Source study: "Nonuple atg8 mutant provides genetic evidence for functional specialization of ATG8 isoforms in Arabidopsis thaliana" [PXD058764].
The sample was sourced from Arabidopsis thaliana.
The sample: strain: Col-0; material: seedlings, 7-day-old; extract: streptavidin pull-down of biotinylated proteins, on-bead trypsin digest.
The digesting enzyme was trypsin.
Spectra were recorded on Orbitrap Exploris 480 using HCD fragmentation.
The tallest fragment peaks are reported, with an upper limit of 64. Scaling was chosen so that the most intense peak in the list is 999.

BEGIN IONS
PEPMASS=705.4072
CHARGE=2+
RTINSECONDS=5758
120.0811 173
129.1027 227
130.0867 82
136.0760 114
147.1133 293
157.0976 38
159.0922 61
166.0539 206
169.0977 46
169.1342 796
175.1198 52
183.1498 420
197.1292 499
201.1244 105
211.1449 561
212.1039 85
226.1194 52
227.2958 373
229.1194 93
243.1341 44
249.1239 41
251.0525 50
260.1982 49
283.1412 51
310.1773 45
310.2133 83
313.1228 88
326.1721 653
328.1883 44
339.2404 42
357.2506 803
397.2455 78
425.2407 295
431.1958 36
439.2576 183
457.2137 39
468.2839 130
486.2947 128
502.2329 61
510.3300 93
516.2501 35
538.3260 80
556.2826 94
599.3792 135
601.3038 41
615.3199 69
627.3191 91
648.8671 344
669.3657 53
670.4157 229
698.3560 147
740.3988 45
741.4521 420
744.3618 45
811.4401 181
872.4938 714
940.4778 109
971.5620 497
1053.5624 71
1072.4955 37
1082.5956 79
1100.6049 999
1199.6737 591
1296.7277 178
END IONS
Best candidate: IPVEVMAALEPIK - 99%
Calculated mass: 1408.8000 Da | Precursor mass error: -0.1 ppm | Backbone bonds with an ion: 12 of 12 | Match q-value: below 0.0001 | Order taken from the database: none
Fragment ions: 147.11 = y(1); 260.20 = y(2); 357.25 = y(3); 486.29 = y(4); 599.38 = y(5); 670.42 = y(6); 741.45 = y(7); 872.49 = y(8); 971.56 = y(9); 1100.60 = y(10); 1199.67 = y(11); 1296.73 = y(12); 648.87 = y(12)^2+; 211.14 = b(2); 310.21 = b(3); 439.26 = b(4); 538.33 = b(5); 669.37 = b(6); 740.40 = b(7); 811.44 = b(8); 1053.56 = b(10); 129.10 = y(1)-18; 130.09 = y(1)-17; 339.24 = y(3)-18; 468.28 = y(4)-18; 1082.60 = y(10)-18; 183.15 = a(2); 510.33 = a(5); 169.13 = internal PV-28; 197.13 = internal PV; 201.12 = internal VE-28; 229.12 = internal VE; 243.13 = internal LE; 310.18 = internal VEV-18; 326.17 = internal PVE; 328.19 = internal VEV; 425.24 = internal PVEV; 431.20 = internal EVMA; 556.28 = internal PVEVM; 627.32 = internal PVEVMA